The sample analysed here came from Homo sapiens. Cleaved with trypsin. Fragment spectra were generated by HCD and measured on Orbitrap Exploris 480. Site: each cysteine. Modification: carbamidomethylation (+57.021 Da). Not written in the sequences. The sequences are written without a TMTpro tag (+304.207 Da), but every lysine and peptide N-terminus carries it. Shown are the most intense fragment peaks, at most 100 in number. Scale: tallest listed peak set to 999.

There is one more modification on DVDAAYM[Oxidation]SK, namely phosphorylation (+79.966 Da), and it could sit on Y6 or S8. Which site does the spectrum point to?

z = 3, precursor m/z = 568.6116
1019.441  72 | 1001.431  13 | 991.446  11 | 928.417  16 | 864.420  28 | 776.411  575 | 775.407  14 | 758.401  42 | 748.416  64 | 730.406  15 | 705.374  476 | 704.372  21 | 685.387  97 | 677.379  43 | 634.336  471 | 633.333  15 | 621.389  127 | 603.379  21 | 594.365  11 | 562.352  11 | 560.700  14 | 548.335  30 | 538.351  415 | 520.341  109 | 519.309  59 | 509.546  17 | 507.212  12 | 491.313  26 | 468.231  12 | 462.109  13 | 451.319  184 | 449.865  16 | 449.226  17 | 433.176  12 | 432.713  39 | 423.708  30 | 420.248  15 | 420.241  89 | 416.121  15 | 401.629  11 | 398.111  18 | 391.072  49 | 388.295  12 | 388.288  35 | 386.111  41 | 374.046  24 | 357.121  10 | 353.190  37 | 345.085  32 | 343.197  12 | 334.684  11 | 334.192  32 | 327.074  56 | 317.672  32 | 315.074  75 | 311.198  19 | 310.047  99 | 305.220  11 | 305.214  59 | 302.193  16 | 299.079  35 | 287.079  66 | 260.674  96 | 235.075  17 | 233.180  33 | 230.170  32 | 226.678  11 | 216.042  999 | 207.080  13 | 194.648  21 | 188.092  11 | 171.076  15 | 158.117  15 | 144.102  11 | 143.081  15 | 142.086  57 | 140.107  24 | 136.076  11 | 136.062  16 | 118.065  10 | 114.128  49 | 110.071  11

Take y2 at 538.351, y3 at 685.387 and b6 at 1019.441: this evidence fits Y6 and not S8. Modification site Y6, peptide DVDAAY[Phospho]M[Oxidation]SK.

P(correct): 0.99
Labelled peaks: imm. Y at 136.076, internal AA at 143.081, internal M[Oxidation]S-CO at 207.080, imm. Y(ph) at 216.042, internal M[Oxidation]S at 235.075, y2-H2O++ at 260.674, internal AY[Phospho]-CO at 287.079, intact tag at 305.214, y3-CH4SO++ at 311.198, internal AY[Phospho] at 315.074, y3-H2O++ at 334.192, y3-NH3++ at 334.684, y3++ at 343.197, internal AAY[Phospho] at 386.111, internal Y[Phospho]M[Oxidation] at 391.072, b1 at 420.241, y1 at 451.319, internal AY[Phospho]M[Oxidation] at 462.109, a2 at 491.313, b2 at 519.309, y2-H2O at 520.341, y2 at 538.351, y3-CH4SO at 621.389, b3 at 634.336, a4 at 677.379, y3 at 685.387, b4 at 705.374, a5 at 748.416, b5-H2O at 758.401, b5 at 776.411, y4-CH4SO at 864.420, y4 at 928.417, a6 at 991.446, b6-H2O at 1001.431, b6 at 1019.441